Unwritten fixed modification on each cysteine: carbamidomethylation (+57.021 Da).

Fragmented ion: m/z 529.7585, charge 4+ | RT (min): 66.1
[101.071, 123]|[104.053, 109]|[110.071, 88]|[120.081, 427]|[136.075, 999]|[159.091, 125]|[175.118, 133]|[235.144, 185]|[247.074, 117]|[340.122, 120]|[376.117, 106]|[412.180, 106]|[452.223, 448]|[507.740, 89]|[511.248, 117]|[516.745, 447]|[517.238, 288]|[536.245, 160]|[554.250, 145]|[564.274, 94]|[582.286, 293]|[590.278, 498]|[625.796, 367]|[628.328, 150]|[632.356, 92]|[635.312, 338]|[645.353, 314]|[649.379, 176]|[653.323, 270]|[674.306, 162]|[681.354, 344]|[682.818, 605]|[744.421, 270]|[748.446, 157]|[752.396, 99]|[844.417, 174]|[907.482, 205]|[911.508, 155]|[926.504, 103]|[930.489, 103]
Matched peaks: 110.071 immonium H; 120.081 immonium F; 159.091 immonium W; 175.118 y1; 340.122 b3; 452.223 y7^2; 507.740 y8-H2O^2; 516.745 y8^2; 536.245 b5-H2O; 554.250 b5; 590.278 y9^2; 625.796 y10^2; 635.312 b6-H2O; 653.323 b6; 674.306 y11-NH3^2; 682.818 y11^2; 752.396 b7
Rank 1: SDHLTVVNAFEGWEEARR (confidence 0.99)
Modified residues: none; Calculated mass: 2115.0134 Da; Precursor mass error: -4.0 ppm; Bond coverage: 9 of 17; Protein: ATP-dependent DNA/RNA helicase DHX36 (DHX36, Q9H2U1); Protein positions: 754-771; Residues the ladder does not order: S1-H3, L4-T5, G12-R17

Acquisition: The biological material was derived from Homo sapiens. The proteins underwent trypsin digestion. The fragmentation method was HCD.